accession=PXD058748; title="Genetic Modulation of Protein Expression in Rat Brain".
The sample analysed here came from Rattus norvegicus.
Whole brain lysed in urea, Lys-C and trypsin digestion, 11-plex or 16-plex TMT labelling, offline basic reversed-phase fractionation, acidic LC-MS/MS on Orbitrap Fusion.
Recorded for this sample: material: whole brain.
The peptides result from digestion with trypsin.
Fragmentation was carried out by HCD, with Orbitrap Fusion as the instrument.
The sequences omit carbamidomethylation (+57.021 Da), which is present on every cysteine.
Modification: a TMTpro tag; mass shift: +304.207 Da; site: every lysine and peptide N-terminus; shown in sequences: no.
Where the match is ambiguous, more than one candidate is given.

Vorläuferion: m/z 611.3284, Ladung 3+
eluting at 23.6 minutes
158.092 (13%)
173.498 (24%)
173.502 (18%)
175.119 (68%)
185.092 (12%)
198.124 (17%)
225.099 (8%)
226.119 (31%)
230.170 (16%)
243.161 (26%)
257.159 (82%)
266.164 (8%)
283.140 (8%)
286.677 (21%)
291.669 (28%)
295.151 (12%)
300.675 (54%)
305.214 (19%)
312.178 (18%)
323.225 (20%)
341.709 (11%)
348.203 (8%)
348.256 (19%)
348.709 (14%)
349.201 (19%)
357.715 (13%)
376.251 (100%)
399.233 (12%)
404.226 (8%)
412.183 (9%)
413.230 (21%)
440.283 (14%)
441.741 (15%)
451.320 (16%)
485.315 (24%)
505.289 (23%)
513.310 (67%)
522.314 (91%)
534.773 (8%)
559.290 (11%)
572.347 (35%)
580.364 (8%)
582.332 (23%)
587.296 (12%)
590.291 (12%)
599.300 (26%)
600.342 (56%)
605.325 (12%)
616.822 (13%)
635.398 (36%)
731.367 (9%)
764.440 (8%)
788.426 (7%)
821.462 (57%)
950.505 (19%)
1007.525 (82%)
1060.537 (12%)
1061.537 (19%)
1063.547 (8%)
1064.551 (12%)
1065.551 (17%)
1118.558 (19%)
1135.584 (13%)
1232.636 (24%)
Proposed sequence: AHSPQGEGEIPLHR (confidence 99%)
Modified residues: only the fixed ones | Elemental formula: C73[13C]7H127N23[15N]2O24 | Monoisotopic mass: 1830.9661 Da | Precursor mass error: -1.5 ppm | Explained intensity: 80% | Backbone bonds with an ion: 12 of 13 | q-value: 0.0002 | Protein match: SH3 and multiple ankyrin repeat domains protein 3 (Shank3, Q9JLU4) | Location: 480-493 | Species: Rattus norvegicus | Precursor neutral mass: 1830.963 Da | Stretches of unproven order: P11-L12
Peak assignments:
| m/z | ion |
|---|---|
| 158.092 | y1-NH3+ |
| 175.119 | y1+ |
| 185.092 | int(SP) |
| 198.124 | int(PQ-CO) |
| 225.099 | int(HS) |
| 226.119 | int(PQ) |
| 257.159 | b2++ |
| 283.140 | int(PQG) |
| 291.669 | b3-H2O++ |
| 295.151 | y2-NH3+ |
| 300.675 | b3++ |
| 305.214 | intact tag |
| 312.178 | y2+ |
| 348.203 | int(PLH) |
| 348.256 | a1+ |
| 349.201 | b4++ |
| 376.251 | b1+ |
| 404.226 | b5-H2O++ |
| 412.183 | int(PQGE) |
| 413.230 | b5++ |
| 441.741 | b6++ |
| 485.315 | a2+ |
| 505.289 | y4-NH3+ |
| 513.310 | b2+ |
| 522.314 | y4+ |
| 534.773 | b8++ |
| 559.290 | y10-H2O++ |
| 572.347 | a3+ |
| 582.332 | b3-H2O+ |
| 590.291 | b9-H2O++ |
| 599.300 | b9++ |
| 600.342 | b3+ |
| 605.325 | precursor-H2O+++ |
| 616.822 | y11++ |
| 635.398 | y5+ |
| 764.440 | y6+ |
| 821.462 | y7+ |
| 950.505 | y8+ |
| 1007.525 | y9+ |
| 1118.558 | y10-NH3+ |
| 1135.584 | y10+ |
| 1232.636 | y11+ |